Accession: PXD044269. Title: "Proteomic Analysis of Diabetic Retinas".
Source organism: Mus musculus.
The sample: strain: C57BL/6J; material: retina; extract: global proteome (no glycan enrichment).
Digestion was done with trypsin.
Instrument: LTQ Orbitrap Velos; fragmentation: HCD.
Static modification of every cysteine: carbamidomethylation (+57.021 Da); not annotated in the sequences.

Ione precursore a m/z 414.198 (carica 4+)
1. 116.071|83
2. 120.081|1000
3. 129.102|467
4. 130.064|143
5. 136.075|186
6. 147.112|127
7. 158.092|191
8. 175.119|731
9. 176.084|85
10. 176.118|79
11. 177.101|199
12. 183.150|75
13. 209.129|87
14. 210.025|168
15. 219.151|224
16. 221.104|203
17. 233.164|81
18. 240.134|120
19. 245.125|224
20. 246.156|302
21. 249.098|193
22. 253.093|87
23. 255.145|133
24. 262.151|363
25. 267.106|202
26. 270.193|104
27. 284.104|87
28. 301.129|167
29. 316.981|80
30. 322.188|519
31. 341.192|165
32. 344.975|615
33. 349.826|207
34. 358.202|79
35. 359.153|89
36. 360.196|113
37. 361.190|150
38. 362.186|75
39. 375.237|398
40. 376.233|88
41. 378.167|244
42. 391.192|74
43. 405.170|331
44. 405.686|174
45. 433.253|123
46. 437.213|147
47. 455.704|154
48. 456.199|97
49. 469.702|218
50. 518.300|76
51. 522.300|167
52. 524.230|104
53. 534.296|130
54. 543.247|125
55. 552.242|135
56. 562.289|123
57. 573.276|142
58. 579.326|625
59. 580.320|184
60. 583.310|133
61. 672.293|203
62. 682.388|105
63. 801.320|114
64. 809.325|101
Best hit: unassigned
Precursor neutral mass: 1652.763 Da